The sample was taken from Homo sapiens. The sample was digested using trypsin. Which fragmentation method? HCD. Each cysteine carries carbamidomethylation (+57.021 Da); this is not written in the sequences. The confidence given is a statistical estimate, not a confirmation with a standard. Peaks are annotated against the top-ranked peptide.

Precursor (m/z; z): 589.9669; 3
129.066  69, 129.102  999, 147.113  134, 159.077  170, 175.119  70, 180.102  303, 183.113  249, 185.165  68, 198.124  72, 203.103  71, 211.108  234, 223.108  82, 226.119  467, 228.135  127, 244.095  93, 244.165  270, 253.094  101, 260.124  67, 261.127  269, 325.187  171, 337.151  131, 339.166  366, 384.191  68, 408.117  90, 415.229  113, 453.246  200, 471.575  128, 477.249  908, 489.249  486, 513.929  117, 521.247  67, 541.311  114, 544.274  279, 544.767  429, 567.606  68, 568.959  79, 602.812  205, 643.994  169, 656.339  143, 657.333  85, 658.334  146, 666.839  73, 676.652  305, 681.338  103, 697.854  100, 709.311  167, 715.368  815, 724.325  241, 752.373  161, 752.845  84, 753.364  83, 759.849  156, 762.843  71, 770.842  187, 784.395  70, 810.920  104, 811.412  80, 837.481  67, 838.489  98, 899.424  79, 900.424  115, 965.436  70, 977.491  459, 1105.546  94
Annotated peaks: {"y13^3": 477.249, "y13^2": 715.368, "y9^2": 489.249, "y9": 977.491, "y10-NH3^2": 544.767, "b3": 339.166, "a2": 183.113, "b2": 211.108, "y11^2": 602.812, "int. VQPQ": 453.246, "int. VQP": 325.187, "y7": 752.373, "y12-NH3^2": 658.334, "y6": 681.338, "y10": 1105.546, "y12^2": 666.839, "y1": 175.119, "int. PQAHS": 521.247}
First choice: [-17.0265]-QVQPQVQPQAHSQGPR (near certain, 99%)
Modified residues: cyclisation to pyroglutamate on the N-terminus; Chemical formula: C75H118N26O24; Theoretical neutral mass: 1766.8812 Da; Intensity explained: 43%; Backbone bonds with an ion: 9 of 15; Taxon: Homo sapiens; Observed mass: 1766.879 Da; Residues the ladder does not order: Q1-V2, P8-Q9, H11-P15